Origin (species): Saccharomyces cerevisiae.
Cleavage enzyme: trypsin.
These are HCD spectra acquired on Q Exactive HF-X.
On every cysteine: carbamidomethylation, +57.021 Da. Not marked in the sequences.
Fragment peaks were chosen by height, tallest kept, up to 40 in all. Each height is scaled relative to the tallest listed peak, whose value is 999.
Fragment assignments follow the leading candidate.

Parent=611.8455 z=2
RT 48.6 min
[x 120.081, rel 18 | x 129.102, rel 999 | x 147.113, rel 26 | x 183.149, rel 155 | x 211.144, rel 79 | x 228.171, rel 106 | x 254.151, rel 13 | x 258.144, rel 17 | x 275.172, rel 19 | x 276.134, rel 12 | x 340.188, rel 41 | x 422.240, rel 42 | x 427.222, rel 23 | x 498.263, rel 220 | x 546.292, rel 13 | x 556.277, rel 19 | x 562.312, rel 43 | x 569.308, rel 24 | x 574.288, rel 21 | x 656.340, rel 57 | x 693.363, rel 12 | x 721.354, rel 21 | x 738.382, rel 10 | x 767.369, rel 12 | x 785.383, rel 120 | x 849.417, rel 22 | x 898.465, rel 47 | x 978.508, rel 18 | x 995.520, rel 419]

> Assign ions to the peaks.
147.113: y1
275.172: y2
422.240: y3
569.308: y4
656.340: y5
785.383: y6
898.465: y7
995.520: y8
498.263: y8^2+
562.312: y9^2+
228.171: b2
129.102: y1-H2O
258.144: y2-NH3
767.369: y6-H2O
211.144: b2-NH3
276.134: internal FQ
340.188: internal PIE
427.222: internal PIES
574.288: internal PIESF
721.354: internal PIESFF
120.081: immonium F

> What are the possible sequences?
VKPIESFFQK
Estimated confidence: almost certain, 99%

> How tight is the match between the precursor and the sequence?
With a calculated m/z of 611.8452, the error comes to +0.6 ppm.

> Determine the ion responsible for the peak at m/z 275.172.
The peak at m/z 275.172 is assigned to y2, which represents the last 2 residues (QK), charge 1+.

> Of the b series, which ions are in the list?
b2.